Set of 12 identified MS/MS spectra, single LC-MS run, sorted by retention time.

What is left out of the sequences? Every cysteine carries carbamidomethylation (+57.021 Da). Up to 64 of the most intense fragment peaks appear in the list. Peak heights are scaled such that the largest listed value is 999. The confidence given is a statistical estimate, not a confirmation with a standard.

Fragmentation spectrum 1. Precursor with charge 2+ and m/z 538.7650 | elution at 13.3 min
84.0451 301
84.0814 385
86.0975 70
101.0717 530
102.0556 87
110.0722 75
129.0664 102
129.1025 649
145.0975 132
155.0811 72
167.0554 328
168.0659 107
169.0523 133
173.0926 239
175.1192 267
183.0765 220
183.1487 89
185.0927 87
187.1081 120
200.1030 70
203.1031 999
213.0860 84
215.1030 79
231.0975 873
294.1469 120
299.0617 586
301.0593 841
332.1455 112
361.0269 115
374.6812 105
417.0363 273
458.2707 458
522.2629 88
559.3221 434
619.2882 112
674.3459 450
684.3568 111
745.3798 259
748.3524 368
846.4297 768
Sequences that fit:
1) TETADTPVSR (prob. 0.99)
Elemental formula: C43H73N13O19
Fragment ions: 84.0451 (immonium E-H2O), 102.0556 (immonium E), 145.0975 (internal TA-CO), 155.0811 (internal TA-H2O), 173.0926 (internal TA), 175.1192 (y1), 187.1081 (internal VS), 203.1031 (a2), 213.0860 (b2-H2O), 231.0975 (b2), 332.1455 (b3), 458.2707 (y4), 559.3221 (y5), 674.3459 (y6), 745.3798 (y7), 846.4297 (y8)

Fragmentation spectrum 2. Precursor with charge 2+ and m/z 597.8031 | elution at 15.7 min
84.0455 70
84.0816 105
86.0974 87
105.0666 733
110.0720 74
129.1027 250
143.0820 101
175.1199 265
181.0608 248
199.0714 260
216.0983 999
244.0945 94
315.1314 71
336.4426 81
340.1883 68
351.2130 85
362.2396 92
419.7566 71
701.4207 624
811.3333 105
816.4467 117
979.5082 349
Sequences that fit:
1) SQYDPELSKK (prob. 0.90)
Elemental formula: C52H83N13O19
Fragment ions: 84.0455 (immonium E-H2O), 84.0816 (immonium K-NH3), 86.0974 (immonium L/I), 129.1027 (y1-H2O), 199.0714 (b2-NH3), 216.0983 (b2), 340.1883 (internal PEL), 351.2130 (y6 2+), 362.2396 (y3), 701.4207 (y6), 816.4467 (y7), 979.5082 (y8)

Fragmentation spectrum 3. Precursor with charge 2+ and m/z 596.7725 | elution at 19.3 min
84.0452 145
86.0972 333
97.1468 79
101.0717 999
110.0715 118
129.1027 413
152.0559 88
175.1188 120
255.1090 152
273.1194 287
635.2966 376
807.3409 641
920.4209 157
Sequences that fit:
1) GSQIGDMGNTGR (prob. 0.90)
Elemental formula: C45H77N17O19S
Fragment ions: 84.0452 (immonium Q-NH3), 86.0972 (immonium L/I), 101.0717 (immonium Q), 175.1188 (y1), 255.1090 (b3-H2O), 273.1194 (b3), 635.2966 (y6), 807.3409 (y8), 920.4209 (y9)

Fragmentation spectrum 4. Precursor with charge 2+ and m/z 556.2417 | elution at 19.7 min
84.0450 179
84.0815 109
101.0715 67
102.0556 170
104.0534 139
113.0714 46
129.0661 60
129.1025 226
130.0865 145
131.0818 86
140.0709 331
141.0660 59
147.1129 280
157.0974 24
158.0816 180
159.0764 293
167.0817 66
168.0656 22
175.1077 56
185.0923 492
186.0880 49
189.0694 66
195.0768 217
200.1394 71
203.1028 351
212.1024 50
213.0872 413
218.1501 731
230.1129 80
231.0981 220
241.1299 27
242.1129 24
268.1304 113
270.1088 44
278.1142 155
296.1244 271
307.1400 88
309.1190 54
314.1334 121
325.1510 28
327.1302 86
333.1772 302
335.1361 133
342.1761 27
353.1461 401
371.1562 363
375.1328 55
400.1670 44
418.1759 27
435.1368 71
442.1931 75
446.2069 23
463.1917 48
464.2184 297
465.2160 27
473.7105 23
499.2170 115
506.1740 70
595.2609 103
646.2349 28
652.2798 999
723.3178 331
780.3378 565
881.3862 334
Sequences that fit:
1) ETTGAGMMDAK (prob. 0.99)
Elemental formula: C43H74N12O18S2
Fragment ions: 84.0450 (immonium E-H2O), 84.0815 (immonium K-NH3), 101.0715 (internal GA-CO), 102.0556 (a1), 104.0534 (immonium M), 129.0661 (internal GA), 129.1025 (y1-H2O), 130.0865 (y1-NH3), 131.0818 (internal TG-CO), 141.0660 (internal TG-H2O), 147.1129 (y1), 159.0764 (internal TG), 186.0880 (internal GAG), 189.0694 (internal GM), 200.1394 (y2-H2O), 203.1028 (a2), 212.1024 (internal TGA-H2O), 213.0872 (b2-H2O), 218.1501 (y2), 230.1129 (internal TGA), 231.0981 (b2), 314.1334 (b3-H2O), 333.1772 (y3), 371.1562 (b4-H2O), 435.1368 (internal GMMD), 442.1931 (b5-H2O), 446.2069 (y4-H2O), 464.2184 (y4), 499.2170 (b6-H2O), 595.2609 (y5), 652.2798 (y6), 723.3178 (y7), 780.3378 (y8), 881.3862 (y9)

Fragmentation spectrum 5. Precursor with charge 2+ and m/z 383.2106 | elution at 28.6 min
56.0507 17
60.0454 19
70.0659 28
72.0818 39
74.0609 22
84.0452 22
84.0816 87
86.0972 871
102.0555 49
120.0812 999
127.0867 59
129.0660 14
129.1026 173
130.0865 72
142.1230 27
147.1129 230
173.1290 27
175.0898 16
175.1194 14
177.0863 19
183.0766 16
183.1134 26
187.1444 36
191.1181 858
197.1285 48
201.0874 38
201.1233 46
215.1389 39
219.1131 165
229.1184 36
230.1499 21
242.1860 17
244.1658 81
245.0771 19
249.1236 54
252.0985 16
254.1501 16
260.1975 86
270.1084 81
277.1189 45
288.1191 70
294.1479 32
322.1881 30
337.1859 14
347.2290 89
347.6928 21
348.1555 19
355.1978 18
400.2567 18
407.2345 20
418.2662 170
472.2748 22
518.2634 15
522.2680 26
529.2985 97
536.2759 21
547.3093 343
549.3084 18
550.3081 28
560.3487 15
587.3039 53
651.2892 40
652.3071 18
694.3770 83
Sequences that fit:
1) AFEASLK (prob. 0.99)
Elemental formula: C35H56N8O11
Fragment ions: 60.0454 (immonium S), 84.0452 (immonium E-H2O), 84.0816 (immonium K-NH3), 86.0972 (immonium L/I), 102.0555 (immonium E), 120.0812 (immonium F), 129.1026 (y1-H2O), 130.0865 (y1-NH3), 147.1129 (y1), 183.0766 (internal EA-H2O), 191.1181 (a2), 201.0874 (internal EA), 201.1233 (y4-NH3 2+), 219.1131 (b2), 242.1860 (y2-H2O), 249.1236 (internal FE-CO), 260.1975 (y2), 270.1084 (internal EAS-H2O), 277.1189 (internal FE), 288.1191 (internal EAS), 347.2290 (y3), 347.6928 (y6 2+), 348.1555 (b3), 400.2567 (y4-H2O), 418.2662 (y4), 529.2985 (y5-H2O), 547.3093 (y5), 694.3770 (y6)

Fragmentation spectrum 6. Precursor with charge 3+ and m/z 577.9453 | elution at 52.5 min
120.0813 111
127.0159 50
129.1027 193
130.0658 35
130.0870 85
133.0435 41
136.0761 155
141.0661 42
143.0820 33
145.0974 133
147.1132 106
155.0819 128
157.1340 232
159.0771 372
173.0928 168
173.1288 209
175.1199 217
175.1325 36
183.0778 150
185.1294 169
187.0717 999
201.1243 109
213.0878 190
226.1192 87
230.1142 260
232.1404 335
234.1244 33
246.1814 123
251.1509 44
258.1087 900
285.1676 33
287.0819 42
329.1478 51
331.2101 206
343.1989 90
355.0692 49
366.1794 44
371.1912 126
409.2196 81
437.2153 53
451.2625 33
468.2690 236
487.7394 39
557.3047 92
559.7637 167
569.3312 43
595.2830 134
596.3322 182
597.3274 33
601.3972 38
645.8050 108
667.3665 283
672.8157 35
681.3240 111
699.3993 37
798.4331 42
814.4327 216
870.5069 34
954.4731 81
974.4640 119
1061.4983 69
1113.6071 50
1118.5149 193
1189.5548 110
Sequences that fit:
1) DAAIATAGSCFAQHVGR (prob. 0.99)
Elemental formula: C72H114N24O24S
Fragment ions: 120.0813 (immonium F), 133.0435 (immonium C(cam)), 143.0820 (internal AA), 145.0974 (internal AT-CO), 155.0819 (internal AT-H2O), 157.1340 (internal AI-CO), 159.0771 (a2), 173.0928 (internal AT), 175.1199 (y1), 185.1294 (internal AI), 187.0717 (b2), 230.1142 (a3), 232.1404 (y2), 258.1087 (b3), 331.2101 (y3), 343.1989 (a4), 371.1912 (b4), 468.2690 (y4), 487.7394 (y8 2+), 559.7637 (y10 2+), 595.2830 (y11 2+), 596.3322 (y5), 645.8050 (y12 2+), 667.3665 (y6), 672.8157 (y13-NH3 2+), 681.3240 (y13 2+), 814.4327 (y7), 974.4640 (y8), 1061.4983 (y9), 1118.5149 (y10), 1189.5548 (y11)

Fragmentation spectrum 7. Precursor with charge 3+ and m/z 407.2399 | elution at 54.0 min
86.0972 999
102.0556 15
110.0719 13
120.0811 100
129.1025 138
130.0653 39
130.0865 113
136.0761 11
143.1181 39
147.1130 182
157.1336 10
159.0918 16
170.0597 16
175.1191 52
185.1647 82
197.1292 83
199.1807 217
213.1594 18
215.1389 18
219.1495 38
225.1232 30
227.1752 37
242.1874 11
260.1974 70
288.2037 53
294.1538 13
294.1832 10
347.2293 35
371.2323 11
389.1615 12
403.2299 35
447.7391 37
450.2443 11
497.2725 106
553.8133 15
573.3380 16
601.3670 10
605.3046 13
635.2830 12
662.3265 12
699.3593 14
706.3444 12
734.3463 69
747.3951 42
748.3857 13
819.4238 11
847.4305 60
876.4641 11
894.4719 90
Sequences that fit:
1) IIVFSRDELK (prob. 0.99)
Elemental formula: C56H94N14O16
Fragment ions: 86.0972 (immonium L/I), 102.0556 (immonium E), 120.0811 (immonium F), 129.1025 (y1-H2O), 130.0865 (y1-NH3), 147.1130 (y1), 185.1647 (internal IV-CO), 199.1807 (a2), 213.1594 (internal IV), 227.1752 (b2), 242.1874 (y2-H2O), 260.1974 (y2), 371.2323 (y3-H2O), 447.7391 (y7 2+), 497.2725 (y8 2+), 553.8133 (y9 2+), 747.3951 (y6), 876.4641 (y7-H2O), 894.4719 (y7)

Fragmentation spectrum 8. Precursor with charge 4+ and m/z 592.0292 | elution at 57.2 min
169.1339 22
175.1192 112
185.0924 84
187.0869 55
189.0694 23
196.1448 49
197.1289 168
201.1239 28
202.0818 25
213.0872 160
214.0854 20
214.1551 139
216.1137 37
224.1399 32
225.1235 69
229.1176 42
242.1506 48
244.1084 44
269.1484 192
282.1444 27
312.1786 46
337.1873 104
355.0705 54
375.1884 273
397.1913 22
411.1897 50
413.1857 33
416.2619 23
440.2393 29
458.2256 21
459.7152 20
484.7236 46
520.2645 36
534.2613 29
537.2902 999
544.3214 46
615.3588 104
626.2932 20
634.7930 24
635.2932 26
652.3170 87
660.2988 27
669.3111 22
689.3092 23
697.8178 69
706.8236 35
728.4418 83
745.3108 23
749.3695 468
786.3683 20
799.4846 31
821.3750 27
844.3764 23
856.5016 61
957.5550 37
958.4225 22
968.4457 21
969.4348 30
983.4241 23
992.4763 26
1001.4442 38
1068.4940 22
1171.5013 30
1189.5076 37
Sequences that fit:
1) QLGMANSHFVNSSGWPDPQHR (prob. 0.90)
Elemental formula: C102H149N33O31S
Fragment ions: 175.1192 (y1), 185.0924 (internal PD-CO), 189.0694 (internal GM), 202.0818 (internal NS), 213.0872 (internal PD), 214.1551 (a2), 216.1137 (internal GW-CO), 224.1399 (b2-H2O), 225.1235 (b2-NH3), 242.1506 (b2), 244.1084 (internal GW), 269.1484 (y4 2+), 282.1444 (b3-NH3), 312.1786 (y2), 375.1884 (y6 2+), 411.1897 (b8-H2O 2+), 413.1857 (b4-NH3), 440.2393 (y3), 459.7152 (y7-NH3 2+), 484.7236 (b9-H2O 2+), 520.2645 (y4-NH3), 534.2613 (b10-H2O 2+), 537.2902 (y4), 634.7930 (b12-H2O 2+), 635.2932 (y5-NH3), 652.3170 (y5), 706.8236 (b14-H2O 2+), 749.3695 (y6), 821.3750 (b8-H2O), 968.4457 (y17 2+), 969.4348 (b9-NH3), 992.4763 (y8), 1068.4940 (b10-NH3)

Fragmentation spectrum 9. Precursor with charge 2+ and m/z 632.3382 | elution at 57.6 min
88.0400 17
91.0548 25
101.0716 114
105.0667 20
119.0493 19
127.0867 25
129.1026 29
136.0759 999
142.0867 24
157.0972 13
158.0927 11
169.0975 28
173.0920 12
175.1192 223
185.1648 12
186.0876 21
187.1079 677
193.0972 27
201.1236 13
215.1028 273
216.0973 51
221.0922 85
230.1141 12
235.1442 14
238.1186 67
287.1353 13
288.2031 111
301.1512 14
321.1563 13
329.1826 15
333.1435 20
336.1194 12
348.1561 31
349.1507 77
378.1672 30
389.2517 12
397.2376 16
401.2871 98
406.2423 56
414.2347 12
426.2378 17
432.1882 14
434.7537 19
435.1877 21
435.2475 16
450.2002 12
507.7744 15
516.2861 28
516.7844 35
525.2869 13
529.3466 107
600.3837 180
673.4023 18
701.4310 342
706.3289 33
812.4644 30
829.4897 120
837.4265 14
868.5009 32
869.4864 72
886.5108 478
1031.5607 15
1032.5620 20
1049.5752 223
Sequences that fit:
1) DVYGQTAQLIR (prob. 0.99)
Elemental formula: C55H90N16O18
Fragment ions: 88.0400 (a1), 101.0716 (immonium Q), 136.0759 (immonium Y), 158.0927 (y1-NH3), 173.0920 (internal TA), 175.1192 (y1), 186.0876 (internal GQ), 187.1079 (a2), 193.0972 (internal YG-CO), 215.1028 (b2), 221.0922 (internal YG), 230.1141 (internal QT), 287.1353 (internal GQT), 288.2031 (y2), 301.1512 (internal QTA), 349.1507 (internal YGQ), 378.1672 (b3), 401.2871 (y3), 406.2423 (y7-H2O 2+), 414.2347 (internal TAQL), 434.7537 (y8-H2O 2+), 435.1877 (b4), 435.2475 (y8-NH3 2+), 450.2002 (internal YGQT), 516.2861 (y9-H2O 2+), 516.7844 (y9-H2O 2+ 13C), 525.2869 (y9 2+), 529.3466 (y4), 600.3837 (y5), 701.4310 (y6), 812.4644 (y7-NH3), 829.4897 (y7), 868.5009 (y8-H2O), 869.4864 (y8-NH3), 886.5108 (y8), 1031.5607 (y9-H2O), 1049.5752 (y9)

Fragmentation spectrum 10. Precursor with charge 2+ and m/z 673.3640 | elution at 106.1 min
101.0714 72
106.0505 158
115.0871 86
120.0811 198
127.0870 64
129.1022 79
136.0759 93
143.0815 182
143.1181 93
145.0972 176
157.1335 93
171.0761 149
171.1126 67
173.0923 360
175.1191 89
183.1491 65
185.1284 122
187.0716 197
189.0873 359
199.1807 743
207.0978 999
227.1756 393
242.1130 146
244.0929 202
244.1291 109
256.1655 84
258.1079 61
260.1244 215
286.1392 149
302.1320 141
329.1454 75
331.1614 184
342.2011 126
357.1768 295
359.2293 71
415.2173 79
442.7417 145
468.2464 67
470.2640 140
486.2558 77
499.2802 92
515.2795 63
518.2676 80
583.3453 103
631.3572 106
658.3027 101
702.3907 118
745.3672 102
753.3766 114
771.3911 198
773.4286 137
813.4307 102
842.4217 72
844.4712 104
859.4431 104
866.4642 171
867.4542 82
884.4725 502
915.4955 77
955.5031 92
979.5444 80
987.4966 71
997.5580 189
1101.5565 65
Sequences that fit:
1) LLDQLTEALAATS (prob. 0.99)
Elemental formula: C58H100N14O22
Fragment ions: 101.0714 (immonium Q), 106.0505 (y1), 115.0871 (internal AA-CO), 143.0815 (internal AA), 145.0972 (internal AT-CO), 157.1335 (internal AL-CO), 173.0923 (internal AT), 185.1284 (internal AL), 189.0873 (y2-H2O), 199.1807 (a2), 207.0978 (y2), 227.1756 (b2), 244.0929 (internal DQ), 244.1291 (internal AAT), 256.1655 (internal ALA), 260.1244 (y3-H2O), 331.1614 (y4-H2O), 342.2011 (b3), 415.2173 (internal LTEA), 470.2640 (b4), 515.2795 (y6-H2O), 583.3453 (b5), 745.3672 (y8-H2O), 813.4307 (b7), 866.4642 (b8-H2O), 867.4542 (b8-NH3), 884.4725 (b8), 979.5444 (b9-H2O), 987.4966 (y10-NH3), 997.5580 (b9)
Likely co-fragmented peptide: DAVAAADAAYDAAAAALSQQR, charge 3, m/z 674.00; its peaks: 175.1191 (y1), 187.0716 (b2), 286.1392 (b3), 357.1768 (b4), 518.2676 (y4), 631.3572 (y5), 702.3907 (y6), 773.4286 (y7), 915.4955 (y9)

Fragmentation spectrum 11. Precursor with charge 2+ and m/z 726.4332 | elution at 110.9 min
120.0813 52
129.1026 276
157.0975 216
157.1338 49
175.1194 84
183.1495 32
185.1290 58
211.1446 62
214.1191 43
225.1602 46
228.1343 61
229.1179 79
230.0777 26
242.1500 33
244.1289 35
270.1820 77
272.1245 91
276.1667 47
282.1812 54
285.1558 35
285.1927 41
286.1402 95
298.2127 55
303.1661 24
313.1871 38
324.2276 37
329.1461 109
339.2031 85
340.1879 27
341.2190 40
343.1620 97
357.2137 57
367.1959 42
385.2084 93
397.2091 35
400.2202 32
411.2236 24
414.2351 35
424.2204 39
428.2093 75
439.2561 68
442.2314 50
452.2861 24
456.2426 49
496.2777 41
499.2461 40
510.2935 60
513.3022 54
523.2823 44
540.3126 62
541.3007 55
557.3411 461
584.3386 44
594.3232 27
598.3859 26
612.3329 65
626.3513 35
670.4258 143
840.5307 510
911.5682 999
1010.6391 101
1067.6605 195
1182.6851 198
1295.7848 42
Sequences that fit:
1) GVLDGVALGLPALTR (prob. 0.99)
Elemental formula: C65H114N18O19
Fragment ions: 129.1026 (a2), 157.0975 (b2), 157.1338 (internal AL-CO), 175.1194 (y1), 183.1495 (internal LP-CO), 185.1290 (internal AL), 211.1446 (internal LP), 228.1343 (internal GVA), 229.1179 (internal LD), 242.1500 (internal ALG), 270.1820 (b3), 272.1245 (internal DGV), 276.1667 (y2), 282.1812 (internal LPA), 286.1402 (internal LDG), 339.2031 (internal GLPA), 341.2190 (internal GVAL), 343.1620 (internal DGVA), 357.2137 (a4), 367.1959 (b4-H2O), 385.2084 (b4), 414.2351 (a5), 424.2204 (b5-H2O), 442.2314 (b5), 513.3022 (a6), 540.3126 (y5-NH3), 541.3007 (b6), 557.3411 (y5), 584.3386 (a7), 594.3232 (b7-H2O), 612.3329 (b7), 670.4258 (y6), 840.5307 (y8), 911.5682 (y9), 1010.6391 (y10), 1067.6605 (y11), 1182.6851 (y12)

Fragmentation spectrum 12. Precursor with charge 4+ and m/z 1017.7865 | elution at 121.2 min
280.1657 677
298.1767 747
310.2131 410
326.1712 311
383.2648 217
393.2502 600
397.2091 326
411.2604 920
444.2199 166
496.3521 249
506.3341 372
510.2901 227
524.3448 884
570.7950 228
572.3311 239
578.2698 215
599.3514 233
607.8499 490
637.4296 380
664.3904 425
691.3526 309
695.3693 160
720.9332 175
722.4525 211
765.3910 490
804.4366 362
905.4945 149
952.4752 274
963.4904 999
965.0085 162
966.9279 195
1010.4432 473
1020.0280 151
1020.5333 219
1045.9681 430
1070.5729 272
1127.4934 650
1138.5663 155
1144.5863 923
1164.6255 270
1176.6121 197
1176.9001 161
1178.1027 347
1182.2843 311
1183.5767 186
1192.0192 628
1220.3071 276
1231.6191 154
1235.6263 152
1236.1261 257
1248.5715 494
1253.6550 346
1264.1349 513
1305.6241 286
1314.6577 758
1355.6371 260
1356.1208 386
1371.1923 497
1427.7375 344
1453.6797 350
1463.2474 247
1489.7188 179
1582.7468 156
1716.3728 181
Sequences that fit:
1) IPVTILPSGQHALLTGDNTTLPALDFIESPENLRPGDR (prob. 0.90)
Elemental formula: C180H291N49O58
Fragment ions: 280.1657 (internal PVT-H2O), 298.1767 (internal PVT), 310.2131 (b3), 383.2648 (a4), 393.2502 (b4-H2O), 397.2091 (internal PALD), 411.2604 (b4), 444.2199 (y4), 496.3521 (a5), 506.3341 (b5-H2O), 524.3448 (b5), 570.7950 (y10 2+), 572.3311 (b11 2+), 578.2698 (internal PSGQHA), 607.8499 (b12 2+), 637.4296 (b6), 664.3904 (b13 2+), 720.9332 (b14 2+), 765.3910 (y13 2+), 905.4945 (b18-H2O 2+), 963.4904 (y17 2+), 1020.0280 (y18 2+), 1020.5333 (y18 2+ 13C), 1144.5863 (y32 3+), 1178.1027 (y21 2+), 1182.2843 (y33 3+), 1235.6263 (y22 2+), 1236.1261 (y22 2+ 13C), 1253.6550 (y35 3+), 1264.1349 (y23 2+), 1314.6577 (y24 2+), 1371.1923 (y25 2+), 1427.7375 (y26 2+), 1463.2474 (y27 2+), 1716.3728 (y32 2+)

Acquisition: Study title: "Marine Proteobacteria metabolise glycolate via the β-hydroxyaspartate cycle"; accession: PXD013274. Organism(s): Paracoccus denitrificans PD1222. Mid-exponential cells in minimal medium with succinate or glycolate; SDS lysis with heat and sonication, TCEP reduction, iodoacetamide alkylation, SP3 cleanup, trypsin digestion, C18 desalting; LC-MS/MS on Q Exactive. Sample conditions: strain: PD1222; material: cells; time: mid-exponential phase; extract: SDS lysate, tryptic peptides (SP3). Proteins were proteolysed with trypsin. Instrument | Q Exactive.